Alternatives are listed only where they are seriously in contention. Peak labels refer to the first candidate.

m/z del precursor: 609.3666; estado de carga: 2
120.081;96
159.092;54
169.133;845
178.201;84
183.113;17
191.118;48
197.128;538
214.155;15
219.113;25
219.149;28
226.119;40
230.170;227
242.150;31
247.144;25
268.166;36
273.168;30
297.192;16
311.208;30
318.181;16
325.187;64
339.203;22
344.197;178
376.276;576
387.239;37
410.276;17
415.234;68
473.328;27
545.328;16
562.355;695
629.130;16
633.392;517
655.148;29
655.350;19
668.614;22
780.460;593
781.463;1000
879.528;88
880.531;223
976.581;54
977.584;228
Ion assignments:
ion	m/z
immonium F	120.081
immonium W	159.092
int. PV-CO	169.133
int. FA-CO	191.118
int. PV	197.128
a3	214.155
int. FA	219.113
int. VF-CO	219.149
cleaved tag	230.170
b3	242.150
int. VF	247.144
int. GIP	268.166
a4	311.208
int. VFA	318.181
b4	339.203
int. PVF	344.197
y1	376.276
int. PVFA	415.234
y2	562.355
y3	633.392
y4	780.460
y5	879.528
y6	976.581
Peptide: AGIPVFAWK(tmt)
Match confidence: very strong
Formula: C58[13C]4H93N12[15N]O12
Calculated monoisotopic mass: 1216.7171 Da
Mass error: +1.3 ppm
Matched intensity: 72%
Bonds covered: 6 of 8
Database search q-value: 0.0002

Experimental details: Material from Mus musculus was analysed. The sample: run type: fraction series; material: liver; genotype: Hlcs floxed; time: 24 h fasted; tmt mix: eGFP-injected control and iCre-injected Hlcs liver knockout; fraction: 11. The peptides result from digestion with trypsin. Fragment spectra were generated by HCD and measured on Orbitrap Fusion Lumos.